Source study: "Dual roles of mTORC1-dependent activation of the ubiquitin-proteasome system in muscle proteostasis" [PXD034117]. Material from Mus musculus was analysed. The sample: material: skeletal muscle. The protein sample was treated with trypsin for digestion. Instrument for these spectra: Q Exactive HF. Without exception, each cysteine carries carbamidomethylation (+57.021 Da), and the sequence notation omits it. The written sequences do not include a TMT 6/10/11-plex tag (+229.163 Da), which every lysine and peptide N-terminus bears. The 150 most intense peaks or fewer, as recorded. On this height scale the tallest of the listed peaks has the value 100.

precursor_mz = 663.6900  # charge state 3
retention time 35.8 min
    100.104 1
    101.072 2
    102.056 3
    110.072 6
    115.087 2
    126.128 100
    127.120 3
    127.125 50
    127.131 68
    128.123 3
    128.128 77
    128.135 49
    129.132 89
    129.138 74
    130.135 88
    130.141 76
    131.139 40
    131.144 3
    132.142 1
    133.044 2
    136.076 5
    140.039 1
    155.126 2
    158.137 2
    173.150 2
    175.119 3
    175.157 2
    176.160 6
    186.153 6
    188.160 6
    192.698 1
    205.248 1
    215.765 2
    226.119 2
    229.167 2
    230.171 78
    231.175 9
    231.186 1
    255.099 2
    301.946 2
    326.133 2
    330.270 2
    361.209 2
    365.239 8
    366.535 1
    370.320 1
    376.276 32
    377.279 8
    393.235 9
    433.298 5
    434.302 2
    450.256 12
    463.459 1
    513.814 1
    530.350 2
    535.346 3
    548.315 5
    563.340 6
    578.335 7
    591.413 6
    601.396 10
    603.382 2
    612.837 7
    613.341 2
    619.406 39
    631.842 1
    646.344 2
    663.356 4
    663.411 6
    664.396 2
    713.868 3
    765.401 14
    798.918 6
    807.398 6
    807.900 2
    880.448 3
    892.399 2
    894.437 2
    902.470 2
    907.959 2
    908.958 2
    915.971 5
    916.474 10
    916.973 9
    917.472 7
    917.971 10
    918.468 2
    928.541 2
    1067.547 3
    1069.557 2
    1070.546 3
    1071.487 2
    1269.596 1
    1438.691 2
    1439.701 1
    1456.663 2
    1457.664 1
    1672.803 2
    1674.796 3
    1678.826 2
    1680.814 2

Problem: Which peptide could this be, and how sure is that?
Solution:
1) YGISDECKSDK: 0.99

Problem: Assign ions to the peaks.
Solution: y1 376.276; y3 578.335; y5²⁺ 548.315; y6²⁺ 612.837; y8²⁺ 713.868; y10²⁺ 798.918; b1 393.235; b2 450.256; b3 563.340; b5 765.401; b6 894.437; b10²⁺ 807.398; a1 365.239; a3 535.346; imm E 102.056; imm C(cam) 133.044; imm Y 136.076; cleaved tag 230.171; reporter ion 126.128; reporter ion 127.120; reporter ion 127.125; reporter ion 127.131; reporter ion 128.123; reporter ion 128.128; reporter ion 128.135; reporter ion 129.132; reporter ion 129.138; reporter ion 130.135; reporter ion 130.141; reporter ion 131.139; reporter ion 131.144; reporter ion 13C 132.142; cleaved tag 13C 231.175; y1 13C 377.279; y6²⁺ 13C 613.341; b10²⁺ 13C 807.900

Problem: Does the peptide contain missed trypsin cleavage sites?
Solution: Count: 1. Location: after K8.